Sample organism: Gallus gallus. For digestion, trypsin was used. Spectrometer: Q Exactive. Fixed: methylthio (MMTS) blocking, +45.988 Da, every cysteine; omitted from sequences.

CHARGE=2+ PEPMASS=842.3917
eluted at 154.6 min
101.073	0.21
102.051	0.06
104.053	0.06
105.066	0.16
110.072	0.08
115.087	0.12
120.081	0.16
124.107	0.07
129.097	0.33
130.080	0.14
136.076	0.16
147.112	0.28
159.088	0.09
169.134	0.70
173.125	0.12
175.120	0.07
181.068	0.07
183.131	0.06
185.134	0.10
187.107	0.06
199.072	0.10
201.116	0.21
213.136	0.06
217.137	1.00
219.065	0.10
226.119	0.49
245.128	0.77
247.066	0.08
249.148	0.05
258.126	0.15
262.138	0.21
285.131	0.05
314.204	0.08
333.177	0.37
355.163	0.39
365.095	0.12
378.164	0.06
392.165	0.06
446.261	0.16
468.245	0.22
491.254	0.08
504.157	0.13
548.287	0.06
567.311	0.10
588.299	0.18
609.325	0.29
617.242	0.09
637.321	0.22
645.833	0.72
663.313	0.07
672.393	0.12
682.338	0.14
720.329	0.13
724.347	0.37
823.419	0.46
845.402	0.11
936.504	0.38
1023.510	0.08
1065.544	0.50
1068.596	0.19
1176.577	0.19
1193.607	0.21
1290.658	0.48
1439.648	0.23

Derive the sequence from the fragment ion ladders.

For the precursor at m/z 842.3917 in charge state 2+, the neutral mass is 1682.769 Da.

In the y series, reading runs from the C-terminus and begins at water plus a proton (19.018):
y1 147.112: +128.094 = K
y2 262.138: +115.026 = D
y3 333.177: +71.039 = A
y4 446.261: +113.084 = L/I
y5 609.325: +163.064 = Y
y6 724.347: +115.022 = D
y7 823.419: +99.072 = V
y8 936.504: +113.085 = L/I
y9 1065.544: +129.040 = E
y10 1193.607: +128.063 = Q
y11 1290.658: +97.051 = P
y12 1439.648: +148.990 = C(+45.99)
Delta mass, final y ion to intact peptide (MH+): 244.13 = possibly F + P, or L/I + M (order not shown)

Putting the steps together: [244.13 Da]CPQELVDYLADK. This is not a full sequence. L = Leu or Ile.

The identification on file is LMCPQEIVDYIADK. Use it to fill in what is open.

244.13 Da is LM, whose residues add up to 244.125.
Peptide mass: 1682.772 Da (calculated).

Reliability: confident
Annotation: y1 = 147.11, y2 = 262.14, y3 = 333.18, y4 = 446.26, y5 = 609.33, y6 = 724.35, y7 = 823.42, y8 = 936.50, y9 = 1065.54, y10 = 1193.61, y11 = 1290.66, y11^2 = 645.83, y12 = 1439.65, y12^2 = 720.33, b2 = 245.13, y10-17 = 1176.58, y10-18^2 = 588.30, y11-17^2 = 637.32, a2 = 217.14, int(PQ) = 226.12, int(PQE) = 355.16, int(VDY) = 378.16, int(PQEI) = 468.25, int(CPQE) = 504.16, int(PQEIV) = 567.31, int(PQEIVD) = 682.34, imm. M = 104.05, imm. Y = 136.08